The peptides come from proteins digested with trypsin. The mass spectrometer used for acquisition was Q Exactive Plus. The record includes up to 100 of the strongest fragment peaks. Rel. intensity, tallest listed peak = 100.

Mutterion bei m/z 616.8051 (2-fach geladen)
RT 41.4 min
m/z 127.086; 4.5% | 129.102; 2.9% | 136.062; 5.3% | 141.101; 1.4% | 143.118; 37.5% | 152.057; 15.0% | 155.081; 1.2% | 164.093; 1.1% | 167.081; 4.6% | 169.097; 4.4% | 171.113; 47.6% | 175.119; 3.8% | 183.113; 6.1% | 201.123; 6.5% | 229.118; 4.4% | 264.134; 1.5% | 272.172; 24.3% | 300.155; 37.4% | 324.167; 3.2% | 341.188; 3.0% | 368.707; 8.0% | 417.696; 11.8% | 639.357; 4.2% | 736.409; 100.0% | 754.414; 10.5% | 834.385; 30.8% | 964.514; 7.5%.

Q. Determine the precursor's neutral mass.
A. By the relation M = (m/z − 1.00728) × 2, M is 1231.596 Da.

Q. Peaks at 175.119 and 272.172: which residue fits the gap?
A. The distance between the peaks is 97.053, which fits the residue mass of proline (P), 97.053.

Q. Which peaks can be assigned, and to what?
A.
ion	m/z
y1	175.119
y2	272.172
y7	834.385
y7^2	417.696
b2	171.113
b3	300.155
y6-98	639.357
y7-98	736.409
y7-98^2	368.707
y9-98	964.514
a2	143.118
internal PA-28	141.101
internal PA	169.097
internal VE-28	201.123
internal VE	229.118

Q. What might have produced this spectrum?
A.
* AVEVPAVQS(ph)PR (secure)

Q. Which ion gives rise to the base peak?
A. That peak, m/z 736.409, is y7-98: the last 7 residues (PAVQSPR), charge 1+ after loss of phosphoric acid.

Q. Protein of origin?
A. Sororin (CDCA5, Q96FF9), residues 67 to 77.

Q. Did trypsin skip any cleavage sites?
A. None were missed.